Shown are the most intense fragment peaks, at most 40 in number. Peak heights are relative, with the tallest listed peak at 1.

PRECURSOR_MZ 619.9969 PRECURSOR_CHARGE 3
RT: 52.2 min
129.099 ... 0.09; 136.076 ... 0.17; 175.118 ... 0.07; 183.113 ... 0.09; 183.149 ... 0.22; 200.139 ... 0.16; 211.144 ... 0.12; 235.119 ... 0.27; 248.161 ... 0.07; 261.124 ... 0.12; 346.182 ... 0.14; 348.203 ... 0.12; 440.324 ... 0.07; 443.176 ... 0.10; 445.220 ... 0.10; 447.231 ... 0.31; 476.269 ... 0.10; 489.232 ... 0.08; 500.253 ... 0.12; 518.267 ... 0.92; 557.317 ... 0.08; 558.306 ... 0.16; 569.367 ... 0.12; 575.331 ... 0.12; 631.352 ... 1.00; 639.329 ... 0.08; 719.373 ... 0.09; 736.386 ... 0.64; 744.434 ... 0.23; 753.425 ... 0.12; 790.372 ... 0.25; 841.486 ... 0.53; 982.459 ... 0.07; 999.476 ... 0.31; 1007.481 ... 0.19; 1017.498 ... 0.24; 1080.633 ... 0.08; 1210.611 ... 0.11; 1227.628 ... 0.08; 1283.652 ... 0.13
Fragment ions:
y1 175.12
y3 346.18
y4 447.23
y5 518.27
y6 631.35
y7 744.43
y8 841.49
y12 1283.65
b5 575.33
b9 1017.50
b11 1227.63
y5-H2O 500.25
b4-NH3 445.22
b5-H2O 557.32
b5-NH3 558.31
b11-NH3 1210.61
a2 200.14
LP-CO internal 183.15
LP internal 211.14
PH internal 235.12
PHL internal 348.20
PETD internal 443.18
Candidate sequences:
#1 QVPHLPETDPLLATGNR (very high, 99%)
Modifications: none
Chemical formula: C81H132N24O26
Calculated mass: 1856.9745 Da
Bond coverage: 8 of 16
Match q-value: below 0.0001
Organism: Sordaria macrospora
Precursor neutral mass: 1856.969 Da
Residues whose order the peaks leave open: Q1-L5, P6-D9, G15-N16
Probably mixed in: KVIVEYC[Carbamidomethyl]DIPYVETK [z=3] - y2 248.16, b4 440.32, y4 476.27, b5 569.37, y5 639.33, y6 736.39, b8 1007.48

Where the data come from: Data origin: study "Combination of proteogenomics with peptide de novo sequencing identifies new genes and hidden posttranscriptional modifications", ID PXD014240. Species: Sordaria macrospora. Sample details: strain: R19027 (wild type); genotype: wild type; genome: PRJNA391581; material: mycelium; time: 7 days; medium: BMM liquid medium; method: trypsin digestion, pH 8. Peptides were generated by digestion with trypsin.